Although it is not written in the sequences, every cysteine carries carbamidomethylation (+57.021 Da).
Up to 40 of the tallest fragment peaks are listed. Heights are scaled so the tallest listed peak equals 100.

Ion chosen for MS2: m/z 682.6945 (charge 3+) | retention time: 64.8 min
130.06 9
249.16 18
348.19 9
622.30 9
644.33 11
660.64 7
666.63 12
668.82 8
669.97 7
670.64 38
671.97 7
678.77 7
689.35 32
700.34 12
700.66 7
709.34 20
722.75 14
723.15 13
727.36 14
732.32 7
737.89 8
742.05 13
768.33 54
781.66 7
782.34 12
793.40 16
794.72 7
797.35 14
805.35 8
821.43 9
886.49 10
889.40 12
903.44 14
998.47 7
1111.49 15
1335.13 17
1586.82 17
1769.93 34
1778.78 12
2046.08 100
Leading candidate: LYAIINQLYQHNLTADR
Confidence in the match: high, 90%
Modified residues: none
Elemental formula: C92H144N26O27
Precursor error: -3.8 ppm
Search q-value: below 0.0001
Precursor neutral mass: 2045.062 Da
Order not shown by the fragments: L1-Y2, I5-H11, N12-R17
Marked peaks: 2046.08 [precursor+], 1769.93 [y15+], 689.35 [y6+], 249.16 [a2+], 793.40 [y13++], 348.19 [b3+]

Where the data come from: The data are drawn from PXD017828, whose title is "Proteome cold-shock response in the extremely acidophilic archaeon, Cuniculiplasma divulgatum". This sample is of Cuniculiplasma divulgatum origin. Experimental condition: strain: S5 (JCM 30642T); material: cells; medium: modified DSMZ medium 88. Enzymatic digestion was performed using trypsin.